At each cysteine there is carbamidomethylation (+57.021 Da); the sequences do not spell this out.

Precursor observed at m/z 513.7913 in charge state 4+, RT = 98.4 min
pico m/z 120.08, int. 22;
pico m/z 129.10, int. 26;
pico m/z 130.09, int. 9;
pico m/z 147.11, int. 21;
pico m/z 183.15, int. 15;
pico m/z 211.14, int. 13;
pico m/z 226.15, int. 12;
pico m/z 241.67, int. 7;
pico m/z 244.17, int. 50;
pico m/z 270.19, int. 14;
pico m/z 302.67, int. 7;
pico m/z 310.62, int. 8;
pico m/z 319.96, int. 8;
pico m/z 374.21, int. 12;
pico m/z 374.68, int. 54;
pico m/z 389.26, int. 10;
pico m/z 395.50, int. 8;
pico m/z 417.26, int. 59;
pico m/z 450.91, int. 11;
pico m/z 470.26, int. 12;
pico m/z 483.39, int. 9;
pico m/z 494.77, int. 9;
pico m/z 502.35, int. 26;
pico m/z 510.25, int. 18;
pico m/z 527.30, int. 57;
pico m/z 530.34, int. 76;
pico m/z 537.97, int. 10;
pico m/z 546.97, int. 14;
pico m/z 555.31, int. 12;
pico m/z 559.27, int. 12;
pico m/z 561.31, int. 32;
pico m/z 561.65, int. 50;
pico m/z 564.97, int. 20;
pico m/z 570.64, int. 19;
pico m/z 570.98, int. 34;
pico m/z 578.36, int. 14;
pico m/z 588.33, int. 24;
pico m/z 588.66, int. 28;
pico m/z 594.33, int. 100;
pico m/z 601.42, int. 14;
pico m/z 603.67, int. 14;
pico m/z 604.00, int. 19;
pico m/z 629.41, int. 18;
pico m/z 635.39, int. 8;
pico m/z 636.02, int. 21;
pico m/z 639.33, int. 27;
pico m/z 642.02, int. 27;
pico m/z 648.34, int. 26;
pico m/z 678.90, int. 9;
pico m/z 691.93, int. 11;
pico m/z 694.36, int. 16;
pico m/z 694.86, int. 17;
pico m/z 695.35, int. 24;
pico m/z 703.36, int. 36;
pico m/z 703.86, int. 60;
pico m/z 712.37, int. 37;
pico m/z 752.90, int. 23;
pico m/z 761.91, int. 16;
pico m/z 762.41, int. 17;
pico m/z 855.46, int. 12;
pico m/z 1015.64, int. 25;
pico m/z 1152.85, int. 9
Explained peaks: 147.11: y1 +K; 244.17: y2 +P; 648.34: y11++; 712.37: y12++ +Q; 761.91: y13++ +V; 270.19: b2 +RL; 417.26: b3 +F; 530.34: b4 +L; 629.41: b5 +V; 546.97: b13+++; 855.46: b14++ +A; 570.64: b14+++; 603.67: b15+++ +V; 636.02: b16+++ +P; 129.10: y1-H2O; 130.09: y1-NH3; 226.15: y2-H2O; 639.33: y11-H2O++; 703.36: y12-H2O++; 703.86: y12-NH3++; 752.90: y13-H2O++; 389.26: a3; 502.35: a4; 601.42: a5; 120.08: immonium F; 570.98: b14+++ iso1; 604.00: b15+++ iso1; 762.41: y13++ iso1
Candidate: RLFLVQLQDRALFAVPK + a calcium ion in place of two protons (+37.947 Da) (site open)
ID confidence: strong, 90%
Source protein: Cleavage and polyadenylation specificity factor subunit 5 (LOC113508922, A0A7E5X3X5); Organism: Trichoplusia ni

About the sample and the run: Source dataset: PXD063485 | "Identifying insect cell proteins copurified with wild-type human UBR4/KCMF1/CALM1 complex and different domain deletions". Sample organism: Trichoplusia ni. Enzyme: trypsin. Instrument used: Orbitrap Exploris 480. Fragmentation used: HCD.